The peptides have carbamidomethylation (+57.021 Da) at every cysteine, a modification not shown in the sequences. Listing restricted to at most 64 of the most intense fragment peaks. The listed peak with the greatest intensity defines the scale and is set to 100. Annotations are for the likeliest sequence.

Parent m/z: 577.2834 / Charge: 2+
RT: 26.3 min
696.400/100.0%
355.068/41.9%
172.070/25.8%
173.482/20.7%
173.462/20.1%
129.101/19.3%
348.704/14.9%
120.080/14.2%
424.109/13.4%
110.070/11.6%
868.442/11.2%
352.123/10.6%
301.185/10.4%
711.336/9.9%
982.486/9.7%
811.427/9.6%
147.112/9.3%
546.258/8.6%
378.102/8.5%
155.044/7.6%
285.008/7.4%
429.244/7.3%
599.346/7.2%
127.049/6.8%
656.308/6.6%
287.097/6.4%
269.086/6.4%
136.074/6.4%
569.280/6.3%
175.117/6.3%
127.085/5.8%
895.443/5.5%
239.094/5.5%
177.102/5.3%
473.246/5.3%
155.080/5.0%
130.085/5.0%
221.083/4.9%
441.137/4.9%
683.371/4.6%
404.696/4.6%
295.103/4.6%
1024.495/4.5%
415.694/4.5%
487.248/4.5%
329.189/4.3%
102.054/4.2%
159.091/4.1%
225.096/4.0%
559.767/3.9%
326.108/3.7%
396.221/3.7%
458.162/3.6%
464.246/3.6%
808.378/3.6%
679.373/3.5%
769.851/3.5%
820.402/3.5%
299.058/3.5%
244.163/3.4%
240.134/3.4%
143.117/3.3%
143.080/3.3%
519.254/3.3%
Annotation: 147.112 y1 +K, 244.163 y2 +P, 301.185 y3 +G, 429.244 y4 +Q, 599.346 y6 +GL, 696.400 y7 +P, 348.704 y7^2+, 811.427 y8 +D, 868.442 y9 +G, 982.486 y10 +N, 172.070 b2 +GN, 458.162 b5 +NGD, 129.101 y1-H2O, 130.085 y1-NH3, 679.373 y7-NH3, 155.044 b2-NH3, 269.086 b3-NH3, 326.108 b4-NH3, 441.137 b5-NH3, 127.085 int(PG-CO), 155.080 int(PG), 287.097 int(NGD), 396.221 int(PGLQ)
Top hit: GNNGDPGLQGPK (99%)
PTMs: none
Formula: C47H76N16O18
Theoretical neutral mass: 1152.5523 Da
Mass error: -0.1 ppm
Matched intensity: 48%
Backbone bonds with an ion: 9 of 11
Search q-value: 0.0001
Order not shown by the fragments: G1-N2, G7-L8

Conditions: The sample was obtained from Labeo rohita. Sample details: material: intestine tissue; treatment: vehicle (PBS injection); time: 48 hours post infection. Protease for the digest: trypsin. The mass spectrometer used was Orbitrap Fusion, with HCD as the fragmentation method.